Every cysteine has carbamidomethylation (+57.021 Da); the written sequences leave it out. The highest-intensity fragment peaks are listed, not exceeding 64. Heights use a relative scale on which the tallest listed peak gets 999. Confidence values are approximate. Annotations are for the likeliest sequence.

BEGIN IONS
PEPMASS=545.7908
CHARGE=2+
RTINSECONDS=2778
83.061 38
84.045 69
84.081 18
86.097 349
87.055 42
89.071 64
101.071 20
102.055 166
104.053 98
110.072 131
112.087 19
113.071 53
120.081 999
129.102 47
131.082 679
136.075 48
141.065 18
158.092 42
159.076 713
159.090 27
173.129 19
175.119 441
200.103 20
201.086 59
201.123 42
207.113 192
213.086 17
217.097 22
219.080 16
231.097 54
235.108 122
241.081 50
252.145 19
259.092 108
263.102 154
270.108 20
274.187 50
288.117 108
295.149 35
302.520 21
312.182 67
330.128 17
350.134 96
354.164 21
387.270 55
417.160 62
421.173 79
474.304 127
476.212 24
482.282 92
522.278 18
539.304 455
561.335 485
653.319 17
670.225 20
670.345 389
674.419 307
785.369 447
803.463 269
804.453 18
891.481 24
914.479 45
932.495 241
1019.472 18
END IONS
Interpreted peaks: 175.119 -> y1, 274.187 -> y2, 387.270 -> y3, 474.304 -> y4, 561.335 -> y5, 674.419 -> y6, 803.463 -> y7, 932.495 -> y8, 159.076 -> b2, 288.117 -> b3, 417.160 -> b4, 158.092 -> y1-NH3, 141.065 -> b2-H2O, 270.108 -> b3-H2O, 131.082 -> a2, 173.129 -> int LS-CO, 201.086 -> int AE, 201.123 -> int LS, 231.097 -> int EE-CO, 241.081 -> int EE-H2O, 259.092 -> int EE, 330.128 -> int AEE, 84.045 -> E-H2O immonium, 86.097 -> L/I immonium, 102.055 -> E immonium, 112.087 -> R-NH3 immonium
Top hit: SAEELSSLVR
Reliability: 99%
Molecular formula: C45H79N13O18 | Monoisotopic mass: 1089.5666 Da | Error: +0.4 ppm | Intensity explained: 53% | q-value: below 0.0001 | Neutral mass: 1089.567 Da | Residues whose order the peaks leave open: S1-A2

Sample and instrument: Source organism: Microbacterium sp. Recorded for this sample: strain: HG3. Peptides were generated by digestion with trypsin. Measurements were performed with Q Exactive HF as the instrument.